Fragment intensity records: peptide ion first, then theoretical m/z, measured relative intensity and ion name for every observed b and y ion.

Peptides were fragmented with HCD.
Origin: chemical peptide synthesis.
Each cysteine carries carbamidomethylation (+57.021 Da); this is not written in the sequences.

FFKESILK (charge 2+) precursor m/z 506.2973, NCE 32
717.45 : 100 (y6); 589.36 : 41 (y5); 432.76 : 37 (y7^2+); 147.11 : 35 (y1); 864.52 : 33 (y7); 260.20 : 18 (y2)
359.23 : 15 (y6^2+); 460.31 : 15 (y4); 752.40 : 15 (b6); 295.14 : 11 (b2); 639.31 : 7 (b5); 552.28 : 6 (b4)
373.28 : 3 (y3); 423.24 : 3 (b3)

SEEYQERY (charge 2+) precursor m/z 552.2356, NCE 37
595.28 : 100 (y4); 217.08 : 85 (b2); 758.35 : 85 (y5); 887.39 : 62 (y6); 182.08 : 53 (y1); 467.22 : 51 (y3)
338.18 : 23 (y2); 346.12 : 12 (b3)

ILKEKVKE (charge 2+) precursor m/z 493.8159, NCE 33
760.46 : 100 (y6); 437.27 : 49 (y7^2+); 380.73 : 40 (y6^2+); 632.36 : 38 (y5); 873.54 : 35 (y7); 227.18 : 21 (b2)
276.16 : 20 (y2); 420.29 : 14 (b7^2+); 503.32 : 13 (y4); 148.06 : 11 (y1); 711.48 : 10 (b6); 375.22 : 8 (y3)
484.31 : 6 (b4); 612.41 : 4 (b5); 839.57 : 2 (b7); 355.27 : 1 (b3)

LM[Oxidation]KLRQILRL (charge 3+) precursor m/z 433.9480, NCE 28
520.36 : 100 (y8^2+); 593.88 : 48 (y9^2+); 456.31 : 17 (y7^2+); 399.77 : 7 (y6^2+); 401.29 : 4 (y3); 261.13 : 3 (b2)
642.43 : 3 (y5); 132.10 : 2 (y1); 514.37 : 2 (y4); 584.87 : 2 (b9^2+); 329.71 : 1 (b5^2+)

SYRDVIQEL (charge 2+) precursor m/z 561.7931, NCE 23
862.44 : 100 (b7); 734.38 : 95 (b6); 496.25 : 61 (b8^2+); 991.48 : 33 (b8); 431.72 : 30 (b7^2+); 621.30 : 26 (b5)
132.10 : 25 (y1); 261.14 : 25 (y2); 389.20 : 22 (y3); 367.70 : 5 (b6^2+); 502.29 : 5 (y4); 407.20 : 4 (b3)
872.48 : 4 (y7); 251.10 : 2 (b2); 522.23 : 2 (b4)

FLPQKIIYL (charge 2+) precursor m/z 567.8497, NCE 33
437.77 : 100 (y7^2+); 874.54 : 51 (y7); 295.17 : 47 (y2); 261.16 : 26 (b2); 132.10 : 18 (y1); 649.43 : 18 (y5)
727.45 : 14 (b6); 777.49 : 11 (y6); 840.53 : 11 (b7); 494.32 : 3 (y8^2+); 614.37 : 2 (b5)

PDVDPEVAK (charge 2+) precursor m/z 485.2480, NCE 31
543.31 : 100 (y5); 213.09 : 71 (b2); 872.44 : 57 (y8); 757.41 : 38 (y7); 427.18 : 37 (b4); 147.11 : 28 (y1)
658.34 : 24 (y6); 218.15 : 22 (y2); 653.28 : 14 (b6); 312.16 : 13 (b3); 317.22 : 13 (y3); 752.35 : 6 (b7)
823.38 : 4 (b8); 446.26 : 2 (y4)

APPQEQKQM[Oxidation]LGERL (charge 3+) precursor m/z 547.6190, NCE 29
736.88 : 100 (y12^2+); 169.10 : 22 (b2); 474.27 : 5 (y4); 688.35 : 5 (y11^2+); 624.32 : 4 (y10^2+); 587.35 : 3 (y5)
495.77 : 2 (y8^2+); 559.80 : 2 (y9^2+); 734.39 : 2 (y6); 785.41 : 2 (y13^2+); 862.45 : 2 (y7); 288.20 : 1 (y2)
1247.64 : 1 (y10)

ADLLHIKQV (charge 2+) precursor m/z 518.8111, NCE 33
550.30 : 100 (b5); 300.16 : 83 (b3); 624.38 : 81 (y5); 663.38 : 65 (b6); 374.24 : 63 (y3); 187.07 : 46 (b2)
118.09 : 33 (y1); 737.47 : 32 (y6); 246.14 : 30 (y2); 312.70 : 26 (y5^2+); 460.27 : 26 (b8^2+); 791.48 : 25 (b7)
425.78 : 24 (y7^2+); 487.32 : 24 (y4); 369.24 : 19 (y6^2+); 483.29 : 14 (y8^2+); 413.24 : 11 (b4); 850.55 : 11 (y7)
919.54 : 8 (b8)